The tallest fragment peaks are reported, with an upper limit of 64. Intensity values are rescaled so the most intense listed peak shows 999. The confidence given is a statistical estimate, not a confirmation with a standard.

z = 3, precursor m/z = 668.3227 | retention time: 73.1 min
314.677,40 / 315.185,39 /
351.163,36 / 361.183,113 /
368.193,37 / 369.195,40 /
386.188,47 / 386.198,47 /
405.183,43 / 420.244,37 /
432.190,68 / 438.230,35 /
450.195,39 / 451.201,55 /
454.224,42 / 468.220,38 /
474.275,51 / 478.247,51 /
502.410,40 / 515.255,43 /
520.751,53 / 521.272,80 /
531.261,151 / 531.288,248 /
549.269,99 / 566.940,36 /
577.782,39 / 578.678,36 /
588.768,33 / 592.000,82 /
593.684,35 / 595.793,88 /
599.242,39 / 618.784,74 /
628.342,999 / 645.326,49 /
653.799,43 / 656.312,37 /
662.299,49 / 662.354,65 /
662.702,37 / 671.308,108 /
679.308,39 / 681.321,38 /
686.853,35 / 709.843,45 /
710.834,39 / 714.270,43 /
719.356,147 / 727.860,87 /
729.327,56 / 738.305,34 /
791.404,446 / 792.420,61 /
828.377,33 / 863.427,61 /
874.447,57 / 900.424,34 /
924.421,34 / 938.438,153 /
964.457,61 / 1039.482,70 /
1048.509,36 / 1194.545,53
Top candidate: YANTVLSGGTTM[Oxidation]YPGIADR
Match confidence: secure
Formula: C86H135N23O30S; Mass error: -0.2 ppm; Matched intensity: 64%; Peptide ends: one end was not made by the enzyme; Order taken from the database: Y1-T4, S7-G9, A17-R19
Fragment annotation: y6(2+) = 314.68 | y3 = 361.18 | b4-18 = 432.19 | b4 = 450.20 | y4 = 474.28 | a5 = 521.27 | b5-18 = 531.26 | y5 = 531.29 | b5 = 549.27 | y12-18(2+) = 618.78 | y6 = 628.34 | b6-17 = 645.33 | y13-18(2+) = 662.30 | b6 = 662.35 | y13(2+) = 671.31 | y14(2+) = 727.86 | y7 = 791.40 | b9 = 863.43 | y8-64 = 874.45 | y8 = 938.44 | b10 = 964.46 | y9 = 1039.48 | b11-17 = 1048.51 | b12-18 = 1194.55

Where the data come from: The sample under study is from Homo sapiens. The sample: material: cerebral cortex; clinical group: chronic traumatic encephalopathy; extract: sarkosyl-insoluble fraction. Peptides were produced with trypsin as the protease. MS/MS acquired on timsTOF Pro.